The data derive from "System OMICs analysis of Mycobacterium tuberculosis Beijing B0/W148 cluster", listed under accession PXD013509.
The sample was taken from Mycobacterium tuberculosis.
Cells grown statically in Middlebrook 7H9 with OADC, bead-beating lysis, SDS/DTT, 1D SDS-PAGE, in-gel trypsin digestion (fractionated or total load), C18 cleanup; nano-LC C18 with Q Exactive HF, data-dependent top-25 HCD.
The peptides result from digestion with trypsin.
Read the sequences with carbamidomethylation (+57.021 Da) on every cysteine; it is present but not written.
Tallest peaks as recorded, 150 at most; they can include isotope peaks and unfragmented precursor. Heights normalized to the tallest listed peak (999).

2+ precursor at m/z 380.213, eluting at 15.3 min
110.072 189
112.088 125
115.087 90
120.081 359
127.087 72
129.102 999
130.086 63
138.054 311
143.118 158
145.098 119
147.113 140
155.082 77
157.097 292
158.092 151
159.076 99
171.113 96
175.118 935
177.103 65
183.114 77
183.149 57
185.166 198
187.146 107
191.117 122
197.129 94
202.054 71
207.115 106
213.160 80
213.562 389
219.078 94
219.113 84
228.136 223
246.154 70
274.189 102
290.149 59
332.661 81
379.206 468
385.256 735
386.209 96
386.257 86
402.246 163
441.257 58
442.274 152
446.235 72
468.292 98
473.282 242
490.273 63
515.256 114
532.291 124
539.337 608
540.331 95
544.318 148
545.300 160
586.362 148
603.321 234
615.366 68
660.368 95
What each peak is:
175.118  y1 +R
385.256  y3 +PL
532.291  y4 +M[Oxidation]
603.321  y5 +A
157.097  b2 +GV
228.136  b3 +A
158.092  y1-NH3
468.292  y4-CH4SO
515.256  y4-NH3
129.102  a2
112.088  Imm-R-NH3
386.257  y3 iso1
Rank 1: GVAM[Oxidation]PLR (highly likely, 90%)
Mods: oxidation on M4
Formula: C32H58N10O9S
Bonds covered: 4 of 6
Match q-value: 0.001
Observed mass: 758.411 Da